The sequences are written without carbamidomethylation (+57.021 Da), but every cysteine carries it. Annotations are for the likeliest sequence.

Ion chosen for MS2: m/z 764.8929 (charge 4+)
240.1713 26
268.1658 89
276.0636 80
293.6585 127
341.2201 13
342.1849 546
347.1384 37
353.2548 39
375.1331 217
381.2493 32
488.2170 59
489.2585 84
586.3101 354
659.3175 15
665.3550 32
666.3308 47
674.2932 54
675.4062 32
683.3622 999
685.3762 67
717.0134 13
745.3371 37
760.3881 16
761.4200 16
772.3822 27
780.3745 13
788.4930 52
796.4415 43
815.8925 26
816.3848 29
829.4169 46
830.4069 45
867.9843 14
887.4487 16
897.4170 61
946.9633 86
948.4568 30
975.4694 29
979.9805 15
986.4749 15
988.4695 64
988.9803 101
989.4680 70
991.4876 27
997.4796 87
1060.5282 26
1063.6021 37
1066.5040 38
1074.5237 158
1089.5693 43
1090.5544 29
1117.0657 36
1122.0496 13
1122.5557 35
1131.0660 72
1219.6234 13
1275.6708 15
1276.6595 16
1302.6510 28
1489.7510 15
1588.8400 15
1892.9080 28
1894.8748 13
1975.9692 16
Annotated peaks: 683.3622 [y6], 342.1849 [y6²⁺], 586.3101 [y5], 375.1331 [b3], 1074.5237 [b19²⁺], 293.6585 [y5²⁺], 988.9803 [b17-NH3²⁺], 268.1658 [int(PGL)], 997.4796 [b17²⁺], 946.9633 [b16²⁺], 489.2585 [y4], 276.0636 [b2], 1131.0660 [b20²⁺], 988.4695 [b17-H2O²⁺], 897.4170 [b15²⁺], 488.2170 [b4], 674.2932 [b5], 666.3308 [y6-NH3], 796.4415 [y7], 745.3371 [b6], 1063.6021 [y10], 347.1384 [a3], 1122.5557 [b20-NH3²⁺], 381.2493 [int(PGLI)], 1892.9080 [b16], 815.8925 [b14²⁺], 760.3881 [parent-H2O⁴⁺], 1975.9692 [b17-H2O], 1276.6595 [y23-NH3²⁺], 986.4749 [b8], 780.3745 [b13²⁺], 1122.0496 [b20-H2O²⁺]
Candidate sequences:
1. CDVLWAQLDALHHAYVTPGLIPPGAWR (0.99)
Modifications: only the fixed ones
Theoretical neutral mass: 3055.5491 Da
Intensity explained: 80%
Backbone bonds with an ion: 16 of 26
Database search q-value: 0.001
Observed mass: 3055.542 Da
Residues the ladder does not order: C1-D2, Q7-L8, D9-H13, P18-G19, G24-R27

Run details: The origin of the sample is Methylocystis hydrogenophila. Experimental condition: strain: SC2; material: cells. Digestion protease: trypsin. MS used: Q Exactive.